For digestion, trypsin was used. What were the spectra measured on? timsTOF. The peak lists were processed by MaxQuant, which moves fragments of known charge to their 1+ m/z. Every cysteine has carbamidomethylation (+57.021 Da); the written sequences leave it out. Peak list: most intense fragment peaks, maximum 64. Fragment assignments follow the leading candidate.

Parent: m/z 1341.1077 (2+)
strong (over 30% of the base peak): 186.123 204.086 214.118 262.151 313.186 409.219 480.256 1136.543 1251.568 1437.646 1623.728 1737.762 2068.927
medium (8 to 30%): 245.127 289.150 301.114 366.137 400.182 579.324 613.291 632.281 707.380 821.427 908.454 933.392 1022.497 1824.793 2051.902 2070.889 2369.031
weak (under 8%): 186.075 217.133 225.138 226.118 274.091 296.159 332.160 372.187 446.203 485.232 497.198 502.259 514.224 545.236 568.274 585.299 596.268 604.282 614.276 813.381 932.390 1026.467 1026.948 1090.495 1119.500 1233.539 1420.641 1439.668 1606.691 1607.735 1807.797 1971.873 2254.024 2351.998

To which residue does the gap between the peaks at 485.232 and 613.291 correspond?
The separation is 128.059, consistent with glutamine (Q) at residue mass 128.059.

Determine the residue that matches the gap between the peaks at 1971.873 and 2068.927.
The step is 97.054; proline (P) has residue mass 97.053 and matches it.

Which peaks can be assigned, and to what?
2068.927 (y17), 480.256 (y4), 1437.646 (y12), 1251.568 (y11), 1136.543 (y10), 214.118 (b2), 409.219 (y3), 262.151 (y2), 1623.728 (y13), 313.186 (b3), 186.123 (a2), 1737.762 (y14), 579.324 (y5), 1824.793 (y15), 908.454 (y8), 1022.497 (y9), 400.182 (int. VN[Deamidated]GQ), 301.114 (int. N[Deamidated]GQ), 2369.031 (y20), 707.380 (y6), 821.427 (y7), 613.291 (b6), 632.281 (int. PFSNW), 245.127 (y2-NH3), 2051.902 (y17-NH3), 596.268 (b6-NH3), 446.203 (int. PFSN), 585.299 (a6), 1971.873 (y16), 1606.691 (y13-NH3), 485.232 (b5), 2351.998 (y20-NH3), 2254.024 (y19), 296.159 (b3-NH3), 332.160 (int. PFS), 226.118 (int. QP)

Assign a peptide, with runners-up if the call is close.
NVVN[Deamidated]GQPFSNWWDNNSNQVAFSR
Confidence: 0.98

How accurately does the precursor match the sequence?
The error is -1.7 ppm relative to the theoretical m/z of 1341.1100.